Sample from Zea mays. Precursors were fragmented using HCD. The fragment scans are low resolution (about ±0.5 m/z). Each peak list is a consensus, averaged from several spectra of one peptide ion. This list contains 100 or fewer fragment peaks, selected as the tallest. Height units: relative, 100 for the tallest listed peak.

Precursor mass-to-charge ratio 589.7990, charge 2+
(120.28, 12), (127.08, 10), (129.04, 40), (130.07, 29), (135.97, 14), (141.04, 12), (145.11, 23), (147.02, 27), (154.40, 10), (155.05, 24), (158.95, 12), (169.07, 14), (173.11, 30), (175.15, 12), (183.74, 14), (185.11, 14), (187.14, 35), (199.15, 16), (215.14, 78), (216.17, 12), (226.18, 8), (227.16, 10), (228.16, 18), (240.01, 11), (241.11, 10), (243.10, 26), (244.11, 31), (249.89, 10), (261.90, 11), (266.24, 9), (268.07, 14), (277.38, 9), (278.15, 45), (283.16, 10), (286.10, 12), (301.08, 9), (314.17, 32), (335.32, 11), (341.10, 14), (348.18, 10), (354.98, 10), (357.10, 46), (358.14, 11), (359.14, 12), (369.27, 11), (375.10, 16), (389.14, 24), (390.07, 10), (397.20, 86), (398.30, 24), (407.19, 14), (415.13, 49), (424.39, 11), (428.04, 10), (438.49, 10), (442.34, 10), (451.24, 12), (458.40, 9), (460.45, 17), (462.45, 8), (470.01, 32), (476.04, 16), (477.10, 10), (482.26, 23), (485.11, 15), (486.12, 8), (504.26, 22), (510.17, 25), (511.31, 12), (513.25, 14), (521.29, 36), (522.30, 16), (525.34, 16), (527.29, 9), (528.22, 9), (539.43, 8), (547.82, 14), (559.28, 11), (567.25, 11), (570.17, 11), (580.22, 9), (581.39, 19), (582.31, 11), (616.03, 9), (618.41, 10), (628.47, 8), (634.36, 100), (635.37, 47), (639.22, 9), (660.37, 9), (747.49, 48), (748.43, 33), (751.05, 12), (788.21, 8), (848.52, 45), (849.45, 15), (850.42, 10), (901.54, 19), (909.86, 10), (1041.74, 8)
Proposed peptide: C[+57.0215]VATLLNEMK (confidence 99%)
Molecular formula: C49H87N13O16S2
Matched intensity: 24%
Cleavages seen: 8 of 9
Residues whose order the peaks leave open: C1-V2
Explained peaks: {"y(1)": 147.02, "y(2)": 278.15, "y(3)": 407.19, "y(8)++": 460.45, "y(4)-NH3": 504.26, "y(4)": 521.29, "y(4) M+1": 522.30, "b(5)-H2O": 527.29, "y(5)": 634.36, "y(5) M+1": 635.37, "y(6)": 747.49, "y(7)": 848.52, "y(7) M+1": 849.45, "b(8) or y(8)-H2O": 901.54}